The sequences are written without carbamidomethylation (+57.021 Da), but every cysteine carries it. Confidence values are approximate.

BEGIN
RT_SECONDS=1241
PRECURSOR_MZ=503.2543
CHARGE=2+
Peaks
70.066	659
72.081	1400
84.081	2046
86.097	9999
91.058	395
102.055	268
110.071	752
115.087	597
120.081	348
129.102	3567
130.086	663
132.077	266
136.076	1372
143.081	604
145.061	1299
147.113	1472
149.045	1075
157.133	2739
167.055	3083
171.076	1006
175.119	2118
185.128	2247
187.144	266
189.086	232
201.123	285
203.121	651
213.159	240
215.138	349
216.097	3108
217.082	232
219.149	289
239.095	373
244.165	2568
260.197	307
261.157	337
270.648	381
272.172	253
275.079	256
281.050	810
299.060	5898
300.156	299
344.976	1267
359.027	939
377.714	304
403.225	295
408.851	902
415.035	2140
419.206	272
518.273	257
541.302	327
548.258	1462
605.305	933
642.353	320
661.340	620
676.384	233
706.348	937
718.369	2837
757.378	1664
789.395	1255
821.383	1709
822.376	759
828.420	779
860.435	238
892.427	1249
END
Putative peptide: IADTSVM[+15.9949]PR - high
Modified residues: oxidation on M7; Formula: C41H72N12O15S; Calculated monoisotopic mass: 1004.4961 Da; Taxon: Nasonia vitripennis; Neutral mass: 1004.494 Da; Stretches of unproven order: none
Labelled peaks: 175.12 = y1+, 272.17 = y2+, 419.21 = y3+, 518.27 = y4+, 605.31 = y5+, 706.35 = y6+, 821.38 = y7+, 892.43 = y8+, 185.13 = b2+, 300.16 = b3+, 642.35 = y6-CH4SO+, 757.38 = y7-CH4SO+, 828.42 = y8-CH4SO+, 157.13 = a2+, 70.07 = immonium P, 72.08 = immonium V, 86.10 = immonium L/I

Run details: Derived from Nasonia vitripennis. Enzyme used for proteolysis: trypsin. Acquired on Q Exactive HF.